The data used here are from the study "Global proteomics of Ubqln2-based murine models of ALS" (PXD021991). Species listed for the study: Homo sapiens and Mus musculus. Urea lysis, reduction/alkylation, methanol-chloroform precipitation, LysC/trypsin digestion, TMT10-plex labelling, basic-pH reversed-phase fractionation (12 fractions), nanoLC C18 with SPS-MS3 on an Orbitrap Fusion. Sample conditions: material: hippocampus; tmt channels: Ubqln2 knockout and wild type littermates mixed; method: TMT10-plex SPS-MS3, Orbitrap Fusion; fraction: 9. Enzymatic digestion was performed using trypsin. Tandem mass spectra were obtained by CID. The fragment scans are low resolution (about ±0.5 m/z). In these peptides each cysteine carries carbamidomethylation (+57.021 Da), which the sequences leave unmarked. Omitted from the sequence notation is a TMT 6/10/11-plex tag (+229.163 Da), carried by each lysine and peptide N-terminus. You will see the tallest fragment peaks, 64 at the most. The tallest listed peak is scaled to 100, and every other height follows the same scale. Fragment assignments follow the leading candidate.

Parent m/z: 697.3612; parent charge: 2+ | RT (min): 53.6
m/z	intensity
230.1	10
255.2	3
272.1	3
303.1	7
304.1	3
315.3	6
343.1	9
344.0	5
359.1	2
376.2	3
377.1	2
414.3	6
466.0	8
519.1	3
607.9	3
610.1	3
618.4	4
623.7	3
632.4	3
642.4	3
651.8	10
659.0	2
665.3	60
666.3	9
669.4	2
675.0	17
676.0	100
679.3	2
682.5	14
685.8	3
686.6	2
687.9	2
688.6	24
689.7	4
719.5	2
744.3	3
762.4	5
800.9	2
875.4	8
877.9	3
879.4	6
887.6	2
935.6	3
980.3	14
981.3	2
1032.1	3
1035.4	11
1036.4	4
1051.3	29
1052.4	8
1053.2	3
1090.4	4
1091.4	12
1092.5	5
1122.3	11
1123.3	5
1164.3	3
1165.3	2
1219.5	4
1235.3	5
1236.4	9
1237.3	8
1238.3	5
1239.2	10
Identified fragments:
y2 +PR	272.1
y3 +S	359.1
y4 +C	519.1
y7 +CSL	879.4
y8 +T	980.3
y9 +A	1051.3
b1 +I	343.1
b2 +A	414.3
b4 +TC	675.0
b5 +S	762.4
b6 +L	875.4
b7 +C	1035.4
b8 +S	1122.3
b9 +P	1219.5
b5-H2O	744.3
prec-H2O(2+)	688.6
y8 iso1	981.3
b7 iso1	1036.4
y9 iso1	1052.4
b8 iso1	1123.3
Top candidate: IATCSLCSPR
Certainty: 99%
Modified residues: only the fixed ones; Formula: C54[13C]4H101N16[15N]O18S2; Precursor mass error: +1.6 ppm; Explained intensity: 33%; Specificity: one end was not made by the enzyme; Stretches of unproven order: none